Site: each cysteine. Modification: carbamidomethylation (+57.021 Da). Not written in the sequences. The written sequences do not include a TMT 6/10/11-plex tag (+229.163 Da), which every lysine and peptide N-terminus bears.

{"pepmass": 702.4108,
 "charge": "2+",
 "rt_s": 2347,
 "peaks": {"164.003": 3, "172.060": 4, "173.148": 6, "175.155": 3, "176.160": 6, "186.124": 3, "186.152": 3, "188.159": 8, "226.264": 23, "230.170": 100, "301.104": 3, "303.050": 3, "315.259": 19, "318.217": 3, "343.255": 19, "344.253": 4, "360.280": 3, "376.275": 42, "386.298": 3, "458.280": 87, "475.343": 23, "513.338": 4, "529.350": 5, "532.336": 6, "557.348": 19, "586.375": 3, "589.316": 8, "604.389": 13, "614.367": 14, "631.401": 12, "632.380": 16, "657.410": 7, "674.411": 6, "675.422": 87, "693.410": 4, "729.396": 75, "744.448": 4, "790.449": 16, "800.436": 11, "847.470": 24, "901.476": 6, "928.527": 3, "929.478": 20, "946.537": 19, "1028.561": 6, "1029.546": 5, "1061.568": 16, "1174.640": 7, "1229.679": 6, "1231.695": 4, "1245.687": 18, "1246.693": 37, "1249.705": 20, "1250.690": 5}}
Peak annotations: 230.170 intact tag | 458.280 b2 | 675.422 y4 | 729.396 b5 | 376.275 y1 | 847.470 y6 | 475.343 y2 | 929.478 b7 | 343.255 b1 | 315.259 a1 | 557.348 b3 | 946.537 y7 | 790.449 y5 | 1061.568 y8 | 614.367 b4 | 604.389 y3 | 800.436 b6 | 657.410 y4-H2O | 901.476 a7 | 529.350 a3 | 693.410 prec-H2O++ | 928.527 y7-H2O | 586.375 y3-H2O
Best hit: LDVGN(deam)AEVK
Assignment confidence: 99%
Alternative assignments: none found
PTMs: deamidation on N5; Chemical formula: C56[13C]8H108N12[15N]2O20; Monoisotopic mass: 1402.8073 Da; Explained intensity: 72%; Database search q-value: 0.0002; Species: Homo sapiens; Order not shown by the fragments: none

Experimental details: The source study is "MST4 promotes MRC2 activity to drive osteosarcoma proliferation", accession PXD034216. The biological source of the sample is Homo sapiens. Experimental condition: strain: SaOS-2; material: osteosarcoma cells; tmt mix: MST4 overexpression and empty vector control, three replicates each. The protease here was trypsin. Mass spectrometer Orbitrap Fusion, fragmentation HCD.